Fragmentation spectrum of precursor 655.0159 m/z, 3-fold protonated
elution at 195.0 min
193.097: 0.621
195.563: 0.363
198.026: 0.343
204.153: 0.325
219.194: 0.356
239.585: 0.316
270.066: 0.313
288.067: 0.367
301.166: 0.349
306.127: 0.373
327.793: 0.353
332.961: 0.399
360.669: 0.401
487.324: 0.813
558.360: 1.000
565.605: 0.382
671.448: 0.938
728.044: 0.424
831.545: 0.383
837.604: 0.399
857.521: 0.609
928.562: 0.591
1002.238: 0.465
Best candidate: GYPVFAEEAAAWLAGLGLK (90%)
Chemical formula: C94H139N21O25
Theoretical neutral mass: 1962.0251 Da
Precursor mass error: +0.4 ppm
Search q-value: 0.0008
Protein: Cyclase family protein (CT2269, Q8KA98)
Taxon: Chlorobaculum tepidum
Residues the ladder does not order: G1-A10, G15-K19
Ions assigned: y5 487.324, y6 +A 558.360, y7 +L 671.448, y8 +W 857.521, y9 +A 928.562, a2 193.097

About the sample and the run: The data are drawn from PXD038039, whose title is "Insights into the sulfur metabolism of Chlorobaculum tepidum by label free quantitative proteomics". Sample: Chlorobaculum tepidum TLS. Enzyme: trypsin. Spectra were acquired by HCD fragmentation.